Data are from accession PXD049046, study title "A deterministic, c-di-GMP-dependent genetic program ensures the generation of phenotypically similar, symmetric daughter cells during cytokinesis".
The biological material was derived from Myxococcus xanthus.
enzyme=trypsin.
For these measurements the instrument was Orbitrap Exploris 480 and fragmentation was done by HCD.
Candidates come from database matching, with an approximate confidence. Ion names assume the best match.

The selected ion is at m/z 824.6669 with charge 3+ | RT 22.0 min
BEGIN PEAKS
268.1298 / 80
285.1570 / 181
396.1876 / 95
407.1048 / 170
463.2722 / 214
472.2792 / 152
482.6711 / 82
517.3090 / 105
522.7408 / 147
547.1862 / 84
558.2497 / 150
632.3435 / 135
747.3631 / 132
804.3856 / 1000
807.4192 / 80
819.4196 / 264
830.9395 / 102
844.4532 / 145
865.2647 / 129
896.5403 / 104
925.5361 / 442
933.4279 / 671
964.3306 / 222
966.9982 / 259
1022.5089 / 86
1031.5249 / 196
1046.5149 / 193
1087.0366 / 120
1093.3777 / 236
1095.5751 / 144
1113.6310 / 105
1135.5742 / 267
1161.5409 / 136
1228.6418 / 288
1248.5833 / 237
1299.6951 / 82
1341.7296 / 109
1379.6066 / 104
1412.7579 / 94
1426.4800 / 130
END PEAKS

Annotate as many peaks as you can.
{"517.3090": "y4", "632.3435": "y5", "747.3631": "y6", "804.3856": "y7", "933.4279": "y8", "1046.5149": "y9", "1161.5409": "y10", "1248.5833": "y11", "1379.6066": "y12", "407.1048": "b3", "865.2647": "b7", "964.3306": "b8", "1093.3777": "b9", "1426.4800": "b12"}

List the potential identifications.
MDC[Carbamidomethyl]PSC[Carbamidomethyl]NVEMSDLEGDDQTLR
Confidence in the match: 99%
Likely interfering peptide: QGVQEGSQFTALDSTPVEKPLDK (3+), giving b3 285.1570, y4 472.2792, y8 925.5361, y11 1228.6418, y12 1341.7296, y13 1412.7579